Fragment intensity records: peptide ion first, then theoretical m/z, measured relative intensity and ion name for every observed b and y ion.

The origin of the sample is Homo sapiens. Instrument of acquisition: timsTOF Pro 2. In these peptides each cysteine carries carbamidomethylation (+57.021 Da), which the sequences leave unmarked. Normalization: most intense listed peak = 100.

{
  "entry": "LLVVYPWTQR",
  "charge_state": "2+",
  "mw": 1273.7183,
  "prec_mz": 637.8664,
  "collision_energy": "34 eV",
  "peak_mz": [227.175, 326.244, 404.225, 425.312, 590.305, 687.357, 850.421, 949.489, 1048.557, 1161.641],
  "height": [71, 44, 8, 17, 56, 100, 56, 56, 45, 17],
  "ann": ["b2", "b3", "y3", "b4", "y4", "y5", "y6", "y7", "y8", "y9"]
}

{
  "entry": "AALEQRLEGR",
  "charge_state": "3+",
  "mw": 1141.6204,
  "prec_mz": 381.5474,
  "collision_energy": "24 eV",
  "peak_mz": [232.140, 361.183, 379.717, 444.238, 474.267, 500.780, 536.299],
  "height": [37, 16, 66, 100, 18, 90, 37],
  "ann": ["y2", "y3", "y6++", "y7++", "y4", "y8++", "y9++"]
}

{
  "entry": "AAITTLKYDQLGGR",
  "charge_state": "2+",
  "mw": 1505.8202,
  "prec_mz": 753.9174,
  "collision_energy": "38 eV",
  "peak_mz": [232.140, 256.166, 289.162, 357.213, 402.246, 458.261, 530.305, 571.345, 645.331, 808.395, 862.503, 936.490, 977.530, 1049.574, 1105.589, 1150.621, 1251.669, 1364.753],
  "height": [38, 38, 59, 82, 40, 18, 53, 74, 56, 87, 51, 71, 18, 51, 56, 82, 29, 100],
  "ann": ["y2", "b3", "y3", "b4", "y4", "b5", "y5", "b6", "y6", "y7", "b8", "y8", "b9", "y9", "b10", "y10", "y11", "y12"]
}

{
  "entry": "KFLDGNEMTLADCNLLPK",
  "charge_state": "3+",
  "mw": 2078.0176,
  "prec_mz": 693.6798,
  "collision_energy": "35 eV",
  "peak_mz": [244.166, 357.250, 389.255, 402.698, 470.334, 504.282, 518.742, 561.303, 575.284, 584.377, 610.803, 668.316, 675.346, 744.407, 788.379, 804.389, 859.434, 861.895, 918.437, 930.471, 935.429, 1036.477, 1043.555, 1144.603, 1149.561, 1495.656],
  "height": [35, 54, 13, 71, 40, 30, 53, 40, 56, 69, 100, 51, 52, 25, 11, 43, 26, 31, 71, 49, 17, 53, 42, 56, 11, 29],
  "ann": ["y2", "y3", "b3", "b7++", "y4", "b4", "b9++", "b5", "b10++", "y5", "b11++", "b12++", "b6", "y6", "y14++", "b7", "y7", "b15++", "b16++", "y8", "b8", "b9", "y9", "y10", "b10", "b13"]
}

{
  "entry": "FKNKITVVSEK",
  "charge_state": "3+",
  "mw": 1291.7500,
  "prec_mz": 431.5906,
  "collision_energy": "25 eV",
  "peak_mz": [388.232, 390.214, 452.279, 509.301, 509.308, 573.348],
  "height": [74, 100, 57, 71, 34, 63],
  "ann": ["y7++", "b3", "y8++", "y9++", "b9++", "y10++"]
}

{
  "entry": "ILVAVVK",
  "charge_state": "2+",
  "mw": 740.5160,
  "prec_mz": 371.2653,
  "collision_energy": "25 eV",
  "peak_mz": [227.175, 246.181, 326.244, 345.250, 416.287, 515.355, 628.439],
  "height": [14, 66, 48, 17, 61, 100, 70],
  "ann": ["b2", "y2", "b3", "y3", "y4", "y5", "y6"]
}

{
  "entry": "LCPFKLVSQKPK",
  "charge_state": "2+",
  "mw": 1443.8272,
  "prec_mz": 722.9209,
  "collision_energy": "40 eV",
  "peak_mz": [244.166, 274.122, 372.261, 500.319, 518.243, 587.351, 646.338, 686.420, 759.422, 799.504, 858.491, 927.599, 1074.667, 1171.720, 1201.676],
  "height": [59, 13, 47, 48, 100, 48, 29, 12, 29, 16, 13, 28, 12, 16, 29],
  "ann": ["y2", "b2", "y3", "y4", "b4", "y5", "b5", "y6", "b6", "y7", "b7", "y8", "y9", "y10", "b10"]
}

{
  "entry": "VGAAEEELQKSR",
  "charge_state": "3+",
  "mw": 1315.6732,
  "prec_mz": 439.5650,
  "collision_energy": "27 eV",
  "peak_mz": [262.151, 380.719, 390.246, 428.214, 509.762, 518.305, 528.272, 545.280, 557.257, 571.788, 580.799, 609.310, 631.389, 760.431, 889.474, 1018.516, 1089.553],
  "height": [44, 32, 36, 11, 58, 81, 25, 100, 83, 57, 48, 24, 98, 57, 67, 47, 14],
  "ann": ["y2", "y6++", "y3", "b5", "y8++", "y4", "b10++", "y9++", "b6", "b11++", "y10++", "y11++", "y5", "y6", "y7", "y8", "y9"]
}

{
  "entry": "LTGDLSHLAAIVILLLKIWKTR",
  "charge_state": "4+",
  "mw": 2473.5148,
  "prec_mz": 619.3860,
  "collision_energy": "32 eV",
  "peak_mz": [215.139, 472.806, 490.264, 546.806, 585.890, 590.341, 596.340, 642.432, 691.966, 703.425, 724.362, 748.508, 784.027, 819.545, 831.520, 876.087, 944.604, 944.617, 979.521, 988.133, 1057.688, 1191.673, 1283.856, 1530.925],
  "height": [38, 89, 33, 80, 81, 100, 72, 53, 53, 67, 13, 34, 81, 35, 59, 13, 13, 85, 70, 14, 70, 47, 16, 15],
  "ann": ["b2", "y7++", "b10++", "b11++", "y9++", "y4", "b12++", "y10++", "y11++", "y5", "b7", "y12++", "y13++", "y14++", "y6", "y15++", "y7", "y16++", "b10", "y17++", "y8", "b12", "y10", "b15"]
}